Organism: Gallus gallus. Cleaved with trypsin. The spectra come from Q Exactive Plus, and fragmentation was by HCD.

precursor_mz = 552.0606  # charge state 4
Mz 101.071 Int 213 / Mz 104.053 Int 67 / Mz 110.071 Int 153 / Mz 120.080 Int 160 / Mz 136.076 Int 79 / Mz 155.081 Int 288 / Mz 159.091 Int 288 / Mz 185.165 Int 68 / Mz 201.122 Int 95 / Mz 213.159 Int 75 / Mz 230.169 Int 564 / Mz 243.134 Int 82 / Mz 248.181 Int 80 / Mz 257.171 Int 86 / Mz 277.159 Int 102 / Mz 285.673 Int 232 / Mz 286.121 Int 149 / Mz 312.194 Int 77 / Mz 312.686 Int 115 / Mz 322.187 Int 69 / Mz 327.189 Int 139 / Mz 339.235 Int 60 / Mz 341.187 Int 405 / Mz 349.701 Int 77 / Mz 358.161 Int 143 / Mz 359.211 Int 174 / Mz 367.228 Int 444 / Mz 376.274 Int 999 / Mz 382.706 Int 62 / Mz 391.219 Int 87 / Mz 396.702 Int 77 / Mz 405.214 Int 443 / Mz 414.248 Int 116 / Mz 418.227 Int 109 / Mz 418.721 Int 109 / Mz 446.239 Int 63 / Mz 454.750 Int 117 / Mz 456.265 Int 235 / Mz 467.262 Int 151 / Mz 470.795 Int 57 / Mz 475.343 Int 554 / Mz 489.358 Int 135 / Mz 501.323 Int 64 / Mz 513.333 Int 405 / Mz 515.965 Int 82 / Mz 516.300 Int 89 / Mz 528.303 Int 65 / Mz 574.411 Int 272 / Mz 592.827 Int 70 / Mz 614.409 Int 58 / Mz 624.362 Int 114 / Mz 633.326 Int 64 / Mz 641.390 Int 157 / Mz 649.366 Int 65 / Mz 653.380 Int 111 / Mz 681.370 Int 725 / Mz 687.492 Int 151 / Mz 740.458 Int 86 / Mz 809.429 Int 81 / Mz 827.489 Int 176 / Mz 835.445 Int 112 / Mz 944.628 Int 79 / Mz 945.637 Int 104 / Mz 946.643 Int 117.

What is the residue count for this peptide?
Length: 14 residues.

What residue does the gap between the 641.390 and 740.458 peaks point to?
The match is valine (V): gap 99.068, residue mass 99.068.

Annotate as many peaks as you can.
{"376.274": "y1 +K[TMT6plex]", "513.333": "y2 +H", "257.171": "y2^2", "641.390": "y3 +Q", "740.458": "y4 +V", "827.489": "y5 +S", "414.248": "y5^2", "470.795": "y6^2 +I", "528.303": "y7^2 +D", "592.827": "y8^2 +E", "649.366": "y9^2 +L", "367.228": "b1 +[TMT6plex]-H", "277.159": "b2^2 +W", "681.370": "b3 +Q", "341.187": "b3^2", "809.429": "b4 +Q", "405.214": "b4^2", "454.750": "b5^2 +V", "633.326": "b8^2 +LED", "624.362": "y3-17", "312.686": "y3-17^2", "396.702": "b4-17^2", "446.239": "b5-17^2", "339.235": "a1", "653.380": "a3", "185.165": "internal VL-28", "201.122": "internal IS", "213.159": "internal VL", "243.134": "internal LE", "358.161": "internal LED", "101.071": "Q immonium", "110.071": "H immonium", "159.091": "W immonium", "230.169": "whole tag"}

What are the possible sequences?
[TMT6plex]-HWQQVLEDISVQHK[TMT6plex]
Assignment confidence: 99%
Runners-up: none

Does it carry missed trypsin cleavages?
None.

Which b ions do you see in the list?
b1, b2, b3, b4, b5 and b8.

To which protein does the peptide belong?
Mediator of RNA polymerase II transcription subunit 28 (MED28, A0A8V0Y948), residues 159 to 172.